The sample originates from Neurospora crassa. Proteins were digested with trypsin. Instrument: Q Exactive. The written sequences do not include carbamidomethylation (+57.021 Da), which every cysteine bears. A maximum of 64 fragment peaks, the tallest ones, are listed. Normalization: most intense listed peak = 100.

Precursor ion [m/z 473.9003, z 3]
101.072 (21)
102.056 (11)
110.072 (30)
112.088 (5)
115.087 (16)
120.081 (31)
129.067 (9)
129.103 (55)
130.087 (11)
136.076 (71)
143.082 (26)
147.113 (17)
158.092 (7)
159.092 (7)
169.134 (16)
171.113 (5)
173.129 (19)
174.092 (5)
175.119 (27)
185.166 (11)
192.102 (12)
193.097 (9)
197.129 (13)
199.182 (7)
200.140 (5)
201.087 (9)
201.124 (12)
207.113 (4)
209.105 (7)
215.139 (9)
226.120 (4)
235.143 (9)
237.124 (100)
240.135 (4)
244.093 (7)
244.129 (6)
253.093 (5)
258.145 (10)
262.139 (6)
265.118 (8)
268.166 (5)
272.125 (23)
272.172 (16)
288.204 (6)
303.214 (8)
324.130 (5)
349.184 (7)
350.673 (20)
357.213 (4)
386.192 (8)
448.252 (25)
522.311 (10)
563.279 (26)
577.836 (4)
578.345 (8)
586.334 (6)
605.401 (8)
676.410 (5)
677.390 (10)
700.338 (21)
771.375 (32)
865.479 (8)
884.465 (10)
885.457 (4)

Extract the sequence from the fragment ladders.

The precursor at m/z 473.9003 with charge 3+ has a neutral mass of 1418.679 Da.

Reading the y ions from the C-terminus, with water plus a proton (19.018) as the start:
y1 175.119: +156.101 = R
y3 349.184: +174.065 = perhaps S + S
y4 448.252: +99.068 = V
y5 563.279: +115.027 = perhaps D
y6 700.338: +137.059 = H
y7 771.375: +71.037 = A
y8 884.465: +113.090 = L/I
MH+ exceeds the last y ion by 535.22, corresponding to a gap that this step does not resolve

From these steps alone: [535.22]LAH[115.027]V[174.065]R. Mass does not tell L from I, so L stands for either.

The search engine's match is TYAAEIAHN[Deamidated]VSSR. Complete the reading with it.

- TYAAE: calculated 535.228, observed 535.22
- N[Deamidated]: calculated 115.027, observed 115.027
- SS: calculated 174.064, observed 174.065
Whole peptide: calculated 1418.679 Da, measured 1418.679.

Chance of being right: 0.99
Annotation:
mz,ion
237.124,a2
136.076,Imm-Y
771.375,y7
110.072,Imm-H
175.119,y1
563.279,y5
143.082,AA internal
448.252,y4
272.125,AAE internal
700.338,y6
350.673,y6++
115.087,AA-CO internal
102.056,Imm-E
884.465,y8
201.087,AE internal
265.118,b2
386.192,y7++
158.092,y1-NH3
209.105,AH internal
349.184,y3
324.130,AHN[Deamidated] internal
253.093,HN[Deamidated] internal
112.088,Imm-R-NH3